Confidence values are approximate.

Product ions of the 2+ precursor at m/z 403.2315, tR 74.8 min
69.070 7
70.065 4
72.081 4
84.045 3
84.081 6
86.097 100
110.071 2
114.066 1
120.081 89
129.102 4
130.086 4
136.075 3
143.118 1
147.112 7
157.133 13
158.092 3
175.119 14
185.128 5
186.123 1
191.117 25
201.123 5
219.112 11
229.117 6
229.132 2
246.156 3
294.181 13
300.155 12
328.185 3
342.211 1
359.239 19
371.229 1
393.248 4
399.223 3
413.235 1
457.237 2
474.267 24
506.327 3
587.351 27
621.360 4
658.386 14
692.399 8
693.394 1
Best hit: FAIDIAR (99%)
Precursor error: -1.2 ppm | Intensity explained: 84% | Source protein: ILK (MEDL_63016, A0A8S3V1Y2) | Species: Mytilus edulis | Order taken from the database: none
Marked peaks:
m/z 86.097: immonium L/I
m/z 120.081: immonium F
m/z 157.133: int(AI-CO)
m/z 158.092: y1-NH3+
m/z 175.119: y1+
m/z 185.128: int(AI)
m/z 191.117: a2+
m/z 201.123: int(ID-CO)
m/z 219.112: b2+
m/z 229.117: int(ID)
m/z 229.132: y2-NH3+
m/z 246.156: y2+
m/z 294.181: y5++
m/z 300.155: int(AID)
m/z 342.211: y3-NH3+
m/z 359.239: y3+
m/z 457.237: y4-NH3+
m/z 474.267: y4+
m/z 587.351: y5+
m/z 658.386: y6+

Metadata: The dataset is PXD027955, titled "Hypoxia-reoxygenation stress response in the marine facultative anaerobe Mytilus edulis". Material from Mytilus edulis was analysed. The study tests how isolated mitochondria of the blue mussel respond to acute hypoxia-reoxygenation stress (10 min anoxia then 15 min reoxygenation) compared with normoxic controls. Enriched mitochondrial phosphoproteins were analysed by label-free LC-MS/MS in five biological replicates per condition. Experimental condition: material: digestive gland mitochondria; extract: phosphoprotein enrichment; treatment: normoxic control. For digestion, trypsin was used. Recorded on Q Exactive.